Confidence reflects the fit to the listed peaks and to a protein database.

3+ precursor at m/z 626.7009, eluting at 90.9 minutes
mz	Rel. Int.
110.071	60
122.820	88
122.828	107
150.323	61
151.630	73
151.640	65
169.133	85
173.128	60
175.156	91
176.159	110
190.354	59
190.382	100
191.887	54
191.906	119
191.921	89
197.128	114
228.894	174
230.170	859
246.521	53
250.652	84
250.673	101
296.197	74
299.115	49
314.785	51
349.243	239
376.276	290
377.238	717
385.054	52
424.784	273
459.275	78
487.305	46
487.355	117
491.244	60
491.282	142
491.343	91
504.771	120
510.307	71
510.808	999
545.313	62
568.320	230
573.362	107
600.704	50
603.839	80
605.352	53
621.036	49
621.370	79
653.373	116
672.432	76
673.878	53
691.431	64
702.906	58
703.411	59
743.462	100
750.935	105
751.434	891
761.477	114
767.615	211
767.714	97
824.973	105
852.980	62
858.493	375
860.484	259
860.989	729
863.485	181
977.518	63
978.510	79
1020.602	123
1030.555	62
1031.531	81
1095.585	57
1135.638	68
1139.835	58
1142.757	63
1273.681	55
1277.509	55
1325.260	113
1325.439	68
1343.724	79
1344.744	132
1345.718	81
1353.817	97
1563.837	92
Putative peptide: (tmt)-FPVVAN(deam)GDK(tmt)DK(tmt)
Confidence: firm, 99%
Mods: a TMT 6/10/11-plex tag on the N-terminus, deamidation on N6, a TMT 6/10/11-plex tag on K9 and a TMT 6/10/11-plex tag on K11; Molecular formula: C77[13C]12H143N16[15N]3O24; Calculated monoisotopic mass: 1877.0867 Da; Precursor mass error: -3.1 ppm; Explained intensity: 50%; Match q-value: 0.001; Observed mass: 1877.081 Da
What each peak is: y5^2 (510.808) | y10^2 (751.434) | whole tag (230.170) | b1 (377.238) | b6 (858.493) | y1 (376.276) | y3^2 (424.784) | a1 (349.243) | y6^2 (568.320) | y5 (1020.602) | y8^2 (653.373) | int. PV (197.128) | b3 (573.362) | b5 (743.462) | int. PV-CO (169.133) | y7^2 (603.839) | b4 (672.432) | int. PVV (296.197) | y6 (1135.638) | y9^2 M+1 (703.411) | y9^2 (702.906)

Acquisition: The material is from Lacticaseibacillus rhamnosus. Sample conditions: strain: BS-Pro-8 (KCTC 15876BP); material: bacterial vesicles (extracellular vesicles and cell-derived vesicles, pooled); method: TMT 6-plex, nano-LC C18, Orbitrap Exploris 480; tmt channels: extracellular vesicles and cell-derived vesicles. The protein sample was treated with trypsin for digestion. The data were collected using HCD fragmentation.